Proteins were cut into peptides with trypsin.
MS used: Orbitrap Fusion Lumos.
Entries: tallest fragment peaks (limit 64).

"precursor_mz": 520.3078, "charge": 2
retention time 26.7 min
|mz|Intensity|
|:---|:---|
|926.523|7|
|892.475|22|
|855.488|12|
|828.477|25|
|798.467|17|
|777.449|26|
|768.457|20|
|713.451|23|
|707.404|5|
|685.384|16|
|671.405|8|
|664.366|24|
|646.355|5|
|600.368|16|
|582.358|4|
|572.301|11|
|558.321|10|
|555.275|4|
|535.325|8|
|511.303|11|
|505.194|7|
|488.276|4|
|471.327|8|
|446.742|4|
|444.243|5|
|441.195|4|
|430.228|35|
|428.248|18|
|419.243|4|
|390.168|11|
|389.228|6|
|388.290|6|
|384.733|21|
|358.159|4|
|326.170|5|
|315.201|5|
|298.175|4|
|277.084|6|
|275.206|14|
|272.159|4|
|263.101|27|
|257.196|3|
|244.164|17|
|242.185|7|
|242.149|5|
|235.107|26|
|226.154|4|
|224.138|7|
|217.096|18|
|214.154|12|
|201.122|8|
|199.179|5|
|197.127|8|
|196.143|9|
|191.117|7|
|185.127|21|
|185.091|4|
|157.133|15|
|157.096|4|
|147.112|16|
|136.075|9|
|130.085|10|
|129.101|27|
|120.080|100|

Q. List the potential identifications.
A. QIIIQEAPK
Estimated confidence: almost certain

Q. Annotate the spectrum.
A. y1 +K = 147.11 | y2 +P = 244.16 | y3 +A = 315.20 | y4 +E = 444.24 | y5 +Q = 572.30 | y6 +I = 685.38 | y7 +I = 798.47 | b2 +QI = 242.15 | y1-H2O = 129.10 | y1-NH3 = 130.09 | y2-H2O = 226.15 | y3-NH3 = 298.18 | y5-NH3 = 555.28 | b2-H2O = 224.14 | b6-H2O = 707.40 | a2 = 214.15 | p-H2O^2+ = 511.30